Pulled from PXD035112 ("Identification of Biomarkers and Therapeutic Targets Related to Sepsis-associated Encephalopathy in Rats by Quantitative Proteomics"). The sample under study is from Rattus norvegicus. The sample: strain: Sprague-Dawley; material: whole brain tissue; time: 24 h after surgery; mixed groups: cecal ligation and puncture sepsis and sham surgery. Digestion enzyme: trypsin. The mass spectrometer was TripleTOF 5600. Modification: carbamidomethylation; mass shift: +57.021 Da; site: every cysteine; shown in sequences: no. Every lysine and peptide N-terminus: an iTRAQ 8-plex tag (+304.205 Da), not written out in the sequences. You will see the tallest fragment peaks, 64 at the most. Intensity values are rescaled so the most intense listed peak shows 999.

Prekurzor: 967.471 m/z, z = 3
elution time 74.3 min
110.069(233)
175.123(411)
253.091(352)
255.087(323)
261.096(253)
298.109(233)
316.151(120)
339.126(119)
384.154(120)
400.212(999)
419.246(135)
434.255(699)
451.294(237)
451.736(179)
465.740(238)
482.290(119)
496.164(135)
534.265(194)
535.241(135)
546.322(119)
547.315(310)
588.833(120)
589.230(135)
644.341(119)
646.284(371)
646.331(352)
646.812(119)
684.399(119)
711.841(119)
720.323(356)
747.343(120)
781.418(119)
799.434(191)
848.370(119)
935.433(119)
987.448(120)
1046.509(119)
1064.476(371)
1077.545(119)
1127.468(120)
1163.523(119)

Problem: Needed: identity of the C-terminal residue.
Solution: It is arginine (R).

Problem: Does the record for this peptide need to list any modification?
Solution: Negative.

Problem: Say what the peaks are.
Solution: y4 534.265; y6 +GE 720.323; y8 +SQ 935.433; y9 +E 1064.476; y10 +V 1163.523; b1 +E 434.255; b3 +LH 684.399; b4 +D 799.434; b4^2 400.212; b5^2 +M 465.740; b6 +F 1077.545; b8^2 +VD 646.331; b9^2 +M 711.841; b10^2 +A 747.343; y5-17 646.284; b4-18 781.418; internal-VES 316.151; Imm-H 110.069

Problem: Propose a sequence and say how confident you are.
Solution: ELHDMFVDMAMLVESQGEMIDR (high)

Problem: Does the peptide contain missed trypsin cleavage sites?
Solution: No missed cleavages.